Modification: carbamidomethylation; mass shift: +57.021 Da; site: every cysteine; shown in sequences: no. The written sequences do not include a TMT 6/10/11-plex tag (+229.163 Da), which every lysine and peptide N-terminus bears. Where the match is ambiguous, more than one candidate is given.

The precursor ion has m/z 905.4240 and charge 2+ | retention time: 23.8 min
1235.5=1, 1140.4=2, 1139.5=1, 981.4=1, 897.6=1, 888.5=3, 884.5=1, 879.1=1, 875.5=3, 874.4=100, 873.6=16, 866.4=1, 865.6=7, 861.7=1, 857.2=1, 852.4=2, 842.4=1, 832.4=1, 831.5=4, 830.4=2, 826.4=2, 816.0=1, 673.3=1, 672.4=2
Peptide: M(ox)SINCEGTPGQQSR
Match confidence: probable, 90%
Mods: oxidation on M1 | Cleavages seen: 2 of 13 | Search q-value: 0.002 | Source protein: Properdin (Cfp, P11680) | Protein positions: 328-341 | Species: Mus musculus | Precursor neutral mass: 1808.833 Da | Residues whose order the peaks leave open: M1-E6, G7-T8, P9-R14
Peak identities: y6 = 672.4 | y8 +GT = 830.4

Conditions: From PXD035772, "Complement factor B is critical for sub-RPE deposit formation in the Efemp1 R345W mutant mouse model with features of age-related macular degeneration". Sample organism: Mus musculus. The protein sample was treated with trypsin for digestion. Instrument: Orbitrap Fusion Lumos (fragmentation by CID). Low-resolution MS/MS; allow 0.5 m/z on fragment masses.